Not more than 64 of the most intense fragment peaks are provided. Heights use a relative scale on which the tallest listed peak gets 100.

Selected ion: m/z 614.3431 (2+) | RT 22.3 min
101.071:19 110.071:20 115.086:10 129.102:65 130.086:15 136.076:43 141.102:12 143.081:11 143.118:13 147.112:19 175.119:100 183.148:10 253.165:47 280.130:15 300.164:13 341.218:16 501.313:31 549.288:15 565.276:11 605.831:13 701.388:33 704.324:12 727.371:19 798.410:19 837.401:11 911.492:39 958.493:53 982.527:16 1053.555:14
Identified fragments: 175.119 -> y1 +R | 501.313 -> y5 | 701.388 -> y7 +AE | 958.493 -> y9 +QE | 727.371 -> b6 | 798.410 -> b7 +A | 911.492 -> b8 +L | 982.527 -> b9 +A | 300.164 -> y3-NH3 | 549.288 -> y10-NH3^2+ | 253.165 -> b2-NH3 | 605.831 -> precursor-NH3^2+ | 115.086 -> internal-AA-CO | 143.081 -> internal-AA | 101.071 -> Q immonium
ID: LRQEAEALAAR
Posterior probability: 0.99
Elemental formula: C51H90N18O17; Backbone bonds with an ion: 7 of 10; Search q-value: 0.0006; Observed mass: 1226.672 Da; Residues the ladder does not order: L1-R2, Q3-E4, A5-E6

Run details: Proteolytic enzyme: trypsin. Instrument: Q Exactive, HCD.